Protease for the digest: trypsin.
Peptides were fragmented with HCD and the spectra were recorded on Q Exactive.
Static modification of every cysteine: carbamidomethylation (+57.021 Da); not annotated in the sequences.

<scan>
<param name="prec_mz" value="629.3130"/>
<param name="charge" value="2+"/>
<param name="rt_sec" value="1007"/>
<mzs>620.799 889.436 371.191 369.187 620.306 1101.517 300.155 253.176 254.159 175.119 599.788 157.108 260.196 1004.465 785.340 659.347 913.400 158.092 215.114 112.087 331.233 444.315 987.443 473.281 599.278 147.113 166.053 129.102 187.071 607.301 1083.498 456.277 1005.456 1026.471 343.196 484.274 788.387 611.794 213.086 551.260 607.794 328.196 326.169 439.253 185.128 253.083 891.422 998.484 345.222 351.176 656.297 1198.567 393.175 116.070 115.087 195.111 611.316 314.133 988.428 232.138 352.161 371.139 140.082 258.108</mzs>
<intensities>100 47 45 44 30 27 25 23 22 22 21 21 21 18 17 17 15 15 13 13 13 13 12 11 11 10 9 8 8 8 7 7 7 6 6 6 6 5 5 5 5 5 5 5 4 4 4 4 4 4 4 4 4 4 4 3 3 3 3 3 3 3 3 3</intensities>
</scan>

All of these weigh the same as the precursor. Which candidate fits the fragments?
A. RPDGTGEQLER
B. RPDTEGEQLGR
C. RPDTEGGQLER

B, which is RPDTEGEQLGR. Count the b and y ions that match: 8 for A, 19 for B and 12 for C.

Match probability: 99%
Ions assigned:
- Imm-R-NH3, 112.087
- y1-H2O, 157.108
- y1-NH3, 158.092
- y1, 175.119
- internal EG, 187.071
- internal PD, 213.086
- y2-NH3, 215.114
- y2, 232.138
- b2, 254.159
- internal EQ, 258.108
- internal PDT, 314.133
- y3-NH3, 328.196
- y3, 345.222
- b3-H2O, 351.176
- b3-NH3, 352.161
- b3, 369.187
- internal EQL, 371.191
- b7++, 393.175
- y4, 473.281
- y10++, 551.260
- b5, 599.278
- prec-H2O++, 620.306
- prec-NH3++, 620.799
- b6, 656.297
- y6, 659.347
- b7, 785.340
- y7, 788.387
- y8, 889.436
- b8, 913.400
- y9-NH3, 987.443
- a9, 998.484
- y9, 1004.465
- b9, 1026.471
- b10, 1083.498
- y10, 1101.517